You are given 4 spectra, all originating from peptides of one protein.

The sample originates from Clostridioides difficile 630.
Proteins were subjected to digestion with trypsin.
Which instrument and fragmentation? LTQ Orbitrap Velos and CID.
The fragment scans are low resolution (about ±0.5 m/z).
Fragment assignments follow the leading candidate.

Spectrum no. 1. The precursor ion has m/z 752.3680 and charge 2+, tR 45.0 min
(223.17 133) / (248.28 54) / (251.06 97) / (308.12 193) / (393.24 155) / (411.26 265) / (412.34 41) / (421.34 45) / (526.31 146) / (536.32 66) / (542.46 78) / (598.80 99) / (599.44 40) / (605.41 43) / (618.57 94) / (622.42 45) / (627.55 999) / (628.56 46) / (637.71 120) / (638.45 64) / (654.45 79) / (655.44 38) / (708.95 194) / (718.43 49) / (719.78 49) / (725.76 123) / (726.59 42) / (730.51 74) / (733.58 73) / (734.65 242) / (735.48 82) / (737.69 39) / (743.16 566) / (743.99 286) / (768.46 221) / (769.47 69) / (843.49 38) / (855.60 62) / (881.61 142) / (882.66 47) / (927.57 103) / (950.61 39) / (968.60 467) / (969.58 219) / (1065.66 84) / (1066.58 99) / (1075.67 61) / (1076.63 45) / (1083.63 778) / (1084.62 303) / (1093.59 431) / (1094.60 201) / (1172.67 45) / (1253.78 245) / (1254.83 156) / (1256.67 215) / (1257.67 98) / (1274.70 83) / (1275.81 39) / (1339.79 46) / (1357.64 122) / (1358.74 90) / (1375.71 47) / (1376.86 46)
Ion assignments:
y2 +TK 248.28
y3 +Y 411.26
y4 +D 526.31
y5 +K 654.45
y6 +N 768.46
y7 +L 881.61
y8 +S 968.60
y9 +D 1083.63
y9²⁺ 542.46
y10²⁺ +I 598.80
y11 +G 1253.78
y11²⁺ 627.55
y12²⁺ +Y 708.95
b2 +SY 251.06
b3 +G 308.12
b4 +I 421.34
b5 +D 536.32
b10 1093.59
b11 +Y 1256.67
b12 +T 1357.64
y9-NH3 1066.58
y11-H2O²⁺ 618.57
b6-H2O 605.41
b7-H2O 718.43
b10-H2O 1075.67
b12-H2O 1339.79
a2 223.17
a4 or y3-H2O 393.24
y9-H2O or a10 1065.66
precursor-H2O²⁺ 743.16
y3 13C 412.34
y5 13C 655.44
y6 13C 769.47
y7 13C 882.66
y8 13C 969.58
y9 13C 1084.62
b10 13C 1094.60
y11 13C 1254.83
b11 13C 1257.67
b12 13C 1358.74
Best hit: SYGIDSLNKDYTK
P(correct): 99%

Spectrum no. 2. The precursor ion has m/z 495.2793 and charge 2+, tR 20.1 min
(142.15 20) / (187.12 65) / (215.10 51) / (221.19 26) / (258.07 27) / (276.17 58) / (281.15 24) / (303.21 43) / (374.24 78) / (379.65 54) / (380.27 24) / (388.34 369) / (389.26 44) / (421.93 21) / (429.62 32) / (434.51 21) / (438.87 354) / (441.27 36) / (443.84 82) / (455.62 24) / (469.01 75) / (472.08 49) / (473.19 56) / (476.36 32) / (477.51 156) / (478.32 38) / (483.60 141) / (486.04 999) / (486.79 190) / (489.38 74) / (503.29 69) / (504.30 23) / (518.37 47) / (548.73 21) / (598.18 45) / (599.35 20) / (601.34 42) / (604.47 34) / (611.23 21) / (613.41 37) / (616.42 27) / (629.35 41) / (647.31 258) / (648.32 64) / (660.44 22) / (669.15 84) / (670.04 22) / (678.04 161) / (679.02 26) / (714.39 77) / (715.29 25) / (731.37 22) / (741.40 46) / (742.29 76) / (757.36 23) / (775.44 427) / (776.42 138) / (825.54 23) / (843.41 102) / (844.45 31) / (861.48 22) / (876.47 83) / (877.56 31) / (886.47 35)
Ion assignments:
y2 +EK 276.17
y3 +L 389.26
y4 +E 518.37
y5 +E 647.31
y6 +K 775.44
y6²⁺ 388.34
y7 +T 876.47
y7²⁺ 438.87
b2 +LT 215.10
b5 +KEE 601.34
b6 +L 714.39
b7 +E 843.41
y5-H2O 629.35
y6-H2O 757.36
a2 187.12
precursor-H2O²⁺ 486.04
y5 13C 648.32
b6 13C 715.29
y6 13C 776.42
b7 13C 844.45
y7 13C 877.56
Best hit: LTKEELEK
P(correct): 99%

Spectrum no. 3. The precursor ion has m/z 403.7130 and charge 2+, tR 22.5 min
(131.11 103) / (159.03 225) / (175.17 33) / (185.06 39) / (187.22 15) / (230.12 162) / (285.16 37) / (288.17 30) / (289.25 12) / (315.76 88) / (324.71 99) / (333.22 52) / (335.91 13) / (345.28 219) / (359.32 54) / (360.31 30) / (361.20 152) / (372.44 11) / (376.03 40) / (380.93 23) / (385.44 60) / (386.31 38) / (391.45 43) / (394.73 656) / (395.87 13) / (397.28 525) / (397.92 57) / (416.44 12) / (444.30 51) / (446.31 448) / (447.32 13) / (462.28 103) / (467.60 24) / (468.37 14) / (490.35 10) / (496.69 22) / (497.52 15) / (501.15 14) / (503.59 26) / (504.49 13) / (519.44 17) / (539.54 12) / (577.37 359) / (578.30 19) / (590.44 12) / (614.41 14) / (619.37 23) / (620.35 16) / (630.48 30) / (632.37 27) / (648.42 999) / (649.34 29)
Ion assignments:
y1 +R 175.17
y2 +L 288.17
y3 +G 345.28
y4 +T 446.31
y5 +M 577.37
y6 +A 648.42
y6²⁺ 324.71
b2 +SA 159.03
b3 +A 230.12
b4 +M 361.20
b5 +T 462.28
b7 +GL 632.37
y6-H2O 630.48
y6-H2O²⁺ 315.76
b5-H2O 444.30
a2 131.11
a4 333.22
precursor-H2O²⁺ 394.73
y4 13C 447.32
y5 13C 578.30
y6 13C 649.34
Best hit: SAAMTGLR
P(correct): 99%

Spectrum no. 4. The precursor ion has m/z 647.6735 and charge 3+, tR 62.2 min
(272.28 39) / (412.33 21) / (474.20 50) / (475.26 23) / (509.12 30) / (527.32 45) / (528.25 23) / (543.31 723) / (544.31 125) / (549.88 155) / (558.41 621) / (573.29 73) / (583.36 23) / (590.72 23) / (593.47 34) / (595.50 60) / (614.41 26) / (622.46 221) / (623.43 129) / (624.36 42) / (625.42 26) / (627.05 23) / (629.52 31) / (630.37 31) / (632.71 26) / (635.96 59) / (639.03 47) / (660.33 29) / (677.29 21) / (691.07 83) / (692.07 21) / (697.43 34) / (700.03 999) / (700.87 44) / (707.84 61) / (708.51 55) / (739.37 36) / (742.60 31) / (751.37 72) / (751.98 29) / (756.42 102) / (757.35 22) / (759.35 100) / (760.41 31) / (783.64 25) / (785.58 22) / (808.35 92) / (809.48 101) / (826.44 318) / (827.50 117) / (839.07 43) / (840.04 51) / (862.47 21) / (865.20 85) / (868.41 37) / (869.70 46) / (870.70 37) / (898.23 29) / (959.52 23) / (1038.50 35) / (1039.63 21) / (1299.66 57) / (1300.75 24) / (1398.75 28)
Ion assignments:
y5 543.31
y7 +NV 756.42
y10²⁺ +PDF 558.41
y13²⁺ +IGE 707.84
y14²⁺ +S 751.37
y16²⁺ +NL 865.20
b5 527.32
b7 +IG 697.43
b8 +E 826.44
b10 +PD 1038.50
b11²⁺ +F 593.47
b12 +N 1299.66
b13 +V 1398.75
b13²⁺ 700.03
b16²⁺ +PNN 862.47
b6-H2O 622.46
b8-NH3 809.48
b13-H2O²⁺ 691.07
y15²⁺ or b8-H2O 808.35
y5 13C 544.31
y7 13C 757.35
b8 13C 827.50
b10 13C 1039.63
b12 13C 1300.75
Best hit: VINLSIGEPDFNVPNNAK
P(correct): 99%

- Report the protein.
  Aminotransferase (aspC, Q18CJ7).

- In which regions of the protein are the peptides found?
  VINLSIGEPDFNVPNNAK (31-48), SYGIDSLNKDYTK (49-61), LTKEELEK (150-157), SAAMTGLR (236-243).

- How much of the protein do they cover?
  Together they cover 47 out of 394 residues (12%).